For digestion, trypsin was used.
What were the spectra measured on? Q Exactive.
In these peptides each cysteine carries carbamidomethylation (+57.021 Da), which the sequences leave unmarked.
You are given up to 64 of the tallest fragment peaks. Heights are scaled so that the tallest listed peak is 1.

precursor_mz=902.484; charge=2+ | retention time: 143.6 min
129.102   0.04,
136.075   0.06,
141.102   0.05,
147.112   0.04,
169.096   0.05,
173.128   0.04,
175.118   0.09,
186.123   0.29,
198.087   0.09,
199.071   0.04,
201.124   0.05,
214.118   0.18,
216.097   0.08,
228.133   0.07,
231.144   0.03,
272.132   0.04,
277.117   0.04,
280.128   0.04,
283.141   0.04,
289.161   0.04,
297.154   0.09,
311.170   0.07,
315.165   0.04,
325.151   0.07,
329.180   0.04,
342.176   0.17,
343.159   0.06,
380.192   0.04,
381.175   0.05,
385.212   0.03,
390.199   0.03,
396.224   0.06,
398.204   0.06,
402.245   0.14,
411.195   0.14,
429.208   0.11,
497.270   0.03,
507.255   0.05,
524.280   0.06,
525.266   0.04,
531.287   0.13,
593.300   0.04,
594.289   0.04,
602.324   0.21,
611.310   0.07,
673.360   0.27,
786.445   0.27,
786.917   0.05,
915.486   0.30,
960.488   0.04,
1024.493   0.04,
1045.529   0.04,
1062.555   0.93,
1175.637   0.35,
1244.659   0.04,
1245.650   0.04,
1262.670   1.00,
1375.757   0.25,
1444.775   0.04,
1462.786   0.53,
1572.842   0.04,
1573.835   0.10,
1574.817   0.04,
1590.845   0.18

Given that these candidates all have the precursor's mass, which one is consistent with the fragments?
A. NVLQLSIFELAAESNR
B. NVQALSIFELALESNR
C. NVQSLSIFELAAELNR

Choose C, NVQSLSIFELAAELNR. Matched ions (b and y): 4 for A, 6 for B and 17 for C.

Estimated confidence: 99%
Fragment ions: internal SL-CO 173.128, y1 175.118, a2 186.123, internal QS-H2O 198.087, internal SL 201.124, b2 214.118, internal QS 216.097, internal VQ 228.133, y2-NH3 272.132, internal FE 277.117, y2 289.161, internal VQS-H2O 297.154, internal QSL-H2O 311.170, internal VQS 315.165, b3-NH3 325.151, internal QSL 329.180, b3 342.176, internal IFE 390.199, y3 402.245, b4-H2O 411.195, b4 429.208, b5-H2O 524.280, b5-NH3 525.266, y4 531.287, y5 602.324, b6-H2O 611.310, y6 673.360, y7 786.445, y14-H2O 2+ 786.917, y8 915.486, y9-NH3 1045.529, y9 1062.555, y10 1175.637, y11-H2O 1244.659, y11-NH3 1245.650, y11 1262.670, y12 1375.757, y13-H2O 1444.775, y13 1462.786, y14-H2O 1572.842, y14 1590.845